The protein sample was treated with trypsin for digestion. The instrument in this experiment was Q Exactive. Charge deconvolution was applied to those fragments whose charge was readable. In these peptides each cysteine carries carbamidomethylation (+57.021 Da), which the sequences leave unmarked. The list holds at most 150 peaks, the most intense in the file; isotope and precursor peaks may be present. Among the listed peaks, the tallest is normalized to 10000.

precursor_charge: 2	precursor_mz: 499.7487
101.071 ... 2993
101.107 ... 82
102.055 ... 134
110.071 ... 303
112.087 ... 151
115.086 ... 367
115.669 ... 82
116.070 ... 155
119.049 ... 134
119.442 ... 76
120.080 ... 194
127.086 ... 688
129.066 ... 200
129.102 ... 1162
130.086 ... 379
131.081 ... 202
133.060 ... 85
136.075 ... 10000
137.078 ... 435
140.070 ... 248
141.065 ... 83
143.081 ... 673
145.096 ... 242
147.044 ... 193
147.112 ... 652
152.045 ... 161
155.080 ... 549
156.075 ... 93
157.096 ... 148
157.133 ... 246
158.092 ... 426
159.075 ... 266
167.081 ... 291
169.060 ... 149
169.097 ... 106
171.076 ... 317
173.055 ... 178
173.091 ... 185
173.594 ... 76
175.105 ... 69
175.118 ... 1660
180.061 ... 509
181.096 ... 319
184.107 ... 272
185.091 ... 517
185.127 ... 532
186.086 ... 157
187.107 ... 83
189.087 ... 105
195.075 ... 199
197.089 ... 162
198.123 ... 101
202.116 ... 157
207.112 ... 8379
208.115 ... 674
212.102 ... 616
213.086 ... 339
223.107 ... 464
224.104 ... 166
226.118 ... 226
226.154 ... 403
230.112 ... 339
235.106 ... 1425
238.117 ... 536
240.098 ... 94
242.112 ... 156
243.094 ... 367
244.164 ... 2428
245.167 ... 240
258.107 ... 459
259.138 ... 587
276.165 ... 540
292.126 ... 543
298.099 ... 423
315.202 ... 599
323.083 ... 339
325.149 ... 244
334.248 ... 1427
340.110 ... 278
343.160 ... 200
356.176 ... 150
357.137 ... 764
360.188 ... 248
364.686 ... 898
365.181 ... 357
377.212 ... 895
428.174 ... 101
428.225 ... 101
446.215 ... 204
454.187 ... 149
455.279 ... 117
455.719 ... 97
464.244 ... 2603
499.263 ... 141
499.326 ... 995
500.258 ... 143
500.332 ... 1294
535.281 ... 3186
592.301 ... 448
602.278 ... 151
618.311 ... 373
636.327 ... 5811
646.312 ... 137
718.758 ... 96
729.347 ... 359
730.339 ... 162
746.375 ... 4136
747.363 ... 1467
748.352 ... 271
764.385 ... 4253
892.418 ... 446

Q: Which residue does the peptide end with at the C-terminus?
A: Arginine (R)

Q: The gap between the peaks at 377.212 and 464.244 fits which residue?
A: The gap amounts to 87.032; the matching residue is serine (S) at residue mass 87.032.

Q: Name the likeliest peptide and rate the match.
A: AYQTASTTR, probability 99%

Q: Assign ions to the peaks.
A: imm(Y) 136.075, a2 207.112, y6 636.327, y7 764.385, y7-H2O 746.375, y5 535.281, imm(Q) 101.071, y4 464.244, y1 175.118, y7-NH3 747.363, b2 235.106, y3 377.212, a2 M+1 208.115, internal QT-H2O 212.102, y2-NH3 259.138, internal TA-H2O 155.080, internal YQ 292.126, y2 276.165, imm(Y) M+1 137.078, y1-NH3 158.092, y6-H2O 618.311, internal QT 230.112, internal ST-H2O 171.076, internal AS 159.075, y3-NH3 360.188, internal TA-CO 145.096, internal AS-CO 131.081, internal TA 173.091, internal QT-CO 202.116, imm(R-NH3) 112.087, internal ST 189.087, y8-NH3 2+ 455.719, internal AS-H2O 141.065

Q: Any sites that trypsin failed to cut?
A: No, none.